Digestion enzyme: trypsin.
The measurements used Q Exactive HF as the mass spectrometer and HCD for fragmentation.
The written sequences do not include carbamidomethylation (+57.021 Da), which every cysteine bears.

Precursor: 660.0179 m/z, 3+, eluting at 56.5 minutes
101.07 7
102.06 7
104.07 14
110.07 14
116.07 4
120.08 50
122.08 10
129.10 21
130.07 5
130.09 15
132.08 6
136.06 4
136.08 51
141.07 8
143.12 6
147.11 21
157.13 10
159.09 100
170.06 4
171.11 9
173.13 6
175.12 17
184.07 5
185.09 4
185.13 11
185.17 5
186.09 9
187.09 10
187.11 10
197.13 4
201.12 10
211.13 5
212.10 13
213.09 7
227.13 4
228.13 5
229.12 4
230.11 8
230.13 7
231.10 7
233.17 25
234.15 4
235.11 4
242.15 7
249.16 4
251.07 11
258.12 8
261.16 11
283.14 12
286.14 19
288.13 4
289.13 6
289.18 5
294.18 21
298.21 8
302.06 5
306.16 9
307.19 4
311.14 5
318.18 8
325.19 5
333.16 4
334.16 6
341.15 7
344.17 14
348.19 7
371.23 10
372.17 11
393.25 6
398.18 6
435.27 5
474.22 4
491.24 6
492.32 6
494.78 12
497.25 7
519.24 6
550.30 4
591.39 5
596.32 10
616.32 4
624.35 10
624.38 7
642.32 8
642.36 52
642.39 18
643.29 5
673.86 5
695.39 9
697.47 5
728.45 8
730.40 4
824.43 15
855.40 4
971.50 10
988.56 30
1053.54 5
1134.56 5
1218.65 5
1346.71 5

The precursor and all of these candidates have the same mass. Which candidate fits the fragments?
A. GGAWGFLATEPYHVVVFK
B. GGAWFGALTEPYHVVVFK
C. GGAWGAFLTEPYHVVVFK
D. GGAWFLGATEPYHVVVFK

D, which is GGAWFLGATEPYHVVVFK. Matched fragment ions of the b and y series: 12 for A, 14 for B, 12 for C and 16 for D.

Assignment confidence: secure
Peaks accounted for: {"159.09": "W immonium", "136.08": "Y immonium", "120.08": "F immonium", "988.56": "y8", "294.18": "y2", "147.11": "y1", "129.10": "y1-H2O", "130.09": "y1-NH3", "344.17": "a4", "110.07": "H immonium", "212.10": "internal GAT-H2O", "494.78": "y8^2", "372.17": "b4", "596.32": "internal PYHVV", "186.09": "b3", "695.39": "internal PYHVVV", "230.11": "internal GAT", "728.45": "y6", "318.18": "internal FLG", "298.21": "internal VVV", "242.15": "internal LGA", "497.25": "internal PYHV", "102.06": "E immonium", "491.24": "a5", "393.25": "y3", "492.32": "y4", "398.18": "internal PYH", "519.24": "b5", "1218.65": "y10", "591.39": "y5", "1346.71": "y12", "673.86": "y12^2", "435.27": "internal HVVV", "550.30": "y9-H2O^2", "730.40": "y13^2", "197.13": "y3^2"}